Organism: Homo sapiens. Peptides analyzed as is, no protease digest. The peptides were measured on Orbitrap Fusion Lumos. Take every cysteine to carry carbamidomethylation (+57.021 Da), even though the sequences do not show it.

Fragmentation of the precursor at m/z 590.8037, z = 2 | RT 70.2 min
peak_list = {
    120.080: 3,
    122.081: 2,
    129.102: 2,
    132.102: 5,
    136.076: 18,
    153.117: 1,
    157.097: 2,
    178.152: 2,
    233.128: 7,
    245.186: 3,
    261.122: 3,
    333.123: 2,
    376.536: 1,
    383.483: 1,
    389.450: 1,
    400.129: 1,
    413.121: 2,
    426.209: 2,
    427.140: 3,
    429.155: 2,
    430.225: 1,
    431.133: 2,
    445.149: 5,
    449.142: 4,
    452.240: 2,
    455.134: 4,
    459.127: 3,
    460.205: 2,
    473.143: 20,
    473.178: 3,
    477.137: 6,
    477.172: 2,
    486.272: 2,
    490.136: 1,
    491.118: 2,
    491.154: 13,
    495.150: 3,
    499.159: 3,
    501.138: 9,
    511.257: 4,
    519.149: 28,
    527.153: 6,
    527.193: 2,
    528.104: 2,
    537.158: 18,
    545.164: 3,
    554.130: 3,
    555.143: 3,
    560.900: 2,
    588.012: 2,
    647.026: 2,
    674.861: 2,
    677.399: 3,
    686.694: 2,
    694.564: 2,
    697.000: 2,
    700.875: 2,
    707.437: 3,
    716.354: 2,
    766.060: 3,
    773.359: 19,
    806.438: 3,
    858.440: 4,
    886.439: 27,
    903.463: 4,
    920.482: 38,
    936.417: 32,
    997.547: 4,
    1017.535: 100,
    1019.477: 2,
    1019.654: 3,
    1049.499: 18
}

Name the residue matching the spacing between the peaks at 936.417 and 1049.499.
The observed gap, 113.082, agrees with the residue mass of leucine or isoleucine (L/I), 113.084.

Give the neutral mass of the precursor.
A neutral mass of 1179.593 Da follows from (m/z − 1.00728) × 2.

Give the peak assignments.
y1 (132.102); y2 (245.186); y5 (677.399); y6 (806.438); y7 (920.482); y8 (1017.535); b2 (261.122); b7 (936.417); b8 (1049.499); y7-NH3 (903.463); b7-NH3(2+) (460.205); a2 (233.128); internal-PNERFE (773.359); imm. F (120.080); imm. Y (136.076)

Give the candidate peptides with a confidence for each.
YPNERFELL
Assignment confidence: 99%

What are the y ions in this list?
y1, y2, y5, y6, y7 and y8.

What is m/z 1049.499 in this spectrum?
The ion observed at m/z 1049.499 is b8. It represents the first 8 residues (YPNERFEL), charge 1+.

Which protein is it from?
UBX domain-containing protein 7 (UBXN7, O94888), residues 447 to 455.

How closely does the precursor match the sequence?
Theory gives m/z 590.8035; the error is then +0.4 ppm.